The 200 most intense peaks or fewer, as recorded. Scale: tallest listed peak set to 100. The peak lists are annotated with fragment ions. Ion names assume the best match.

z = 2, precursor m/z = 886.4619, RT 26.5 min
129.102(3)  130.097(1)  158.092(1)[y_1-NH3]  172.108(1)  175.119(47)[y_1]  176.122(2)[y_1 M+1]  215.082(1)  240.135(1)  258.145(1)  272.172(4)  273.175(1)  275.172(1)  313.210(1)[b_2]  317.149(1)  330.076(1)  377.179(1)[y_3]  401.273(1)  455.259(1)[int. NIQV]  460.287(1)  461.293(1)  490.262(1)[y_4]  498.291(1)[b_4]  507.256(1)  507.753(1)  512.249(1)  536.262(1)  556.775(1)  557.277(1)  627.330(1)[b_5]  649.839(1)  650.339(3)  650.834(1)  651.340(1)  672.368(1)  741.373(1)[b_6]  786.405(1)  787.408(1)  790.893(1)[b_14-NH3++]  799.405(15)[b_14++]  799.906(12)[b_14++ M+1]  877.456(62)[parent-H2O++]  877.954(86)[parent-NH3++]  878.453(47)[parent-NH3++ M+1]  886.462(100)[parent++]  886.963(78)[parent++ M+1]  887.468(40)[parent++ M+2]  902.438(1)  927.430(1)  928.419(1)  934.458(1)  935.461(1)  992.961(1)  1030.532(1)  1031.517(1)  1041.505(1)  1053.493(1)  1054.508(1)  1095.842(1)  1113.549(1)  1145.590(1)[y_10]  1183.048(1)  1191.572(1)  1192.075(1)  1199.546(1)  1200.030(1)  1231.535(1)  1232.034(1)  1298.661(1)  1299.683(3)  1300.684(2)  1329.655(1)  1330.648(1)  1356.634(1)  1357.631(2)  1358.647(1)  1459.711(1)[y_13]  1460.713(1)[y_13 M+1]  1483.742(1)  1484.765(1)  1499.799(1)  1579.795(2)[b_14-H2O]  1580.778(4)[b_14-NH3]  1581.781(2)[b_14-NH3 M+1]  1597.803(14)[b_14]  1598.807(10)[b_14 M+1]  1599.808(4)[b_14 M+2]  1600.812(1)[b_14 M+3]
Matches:
1. RRANENSNIQVLSDR	highly likely
Mods: none
Chemical formula: C70H122N28O26
Monoisotopic mass: 1770.9085 Da
Precursor mass error: +0.4 ppm
Matched intensity: 90%
Bond coverage: 7 of 14
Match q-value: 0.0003
Protein match: Pre-mRNA 3'-end-processing factor FIP1 (Fip1l1, Q9D824)
Position in protein: 306-320
Organism: Mus musculus
Residues the ladder does not order: A3-N4, S7-V11, S13-D14

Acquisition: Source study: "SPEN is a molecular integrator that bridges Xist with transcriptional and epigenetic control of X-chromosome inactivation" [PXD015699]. Species: Mus musculus. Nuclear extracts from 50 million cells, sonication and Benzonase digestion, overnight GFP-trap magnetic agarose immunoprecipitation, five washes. Experimental condition: material: nuclear extract; extract: GFP-trap immunoprecipitate. Protease used: trypsin. Instrument and fragmentation method: Q Exactive HF-X, HCD.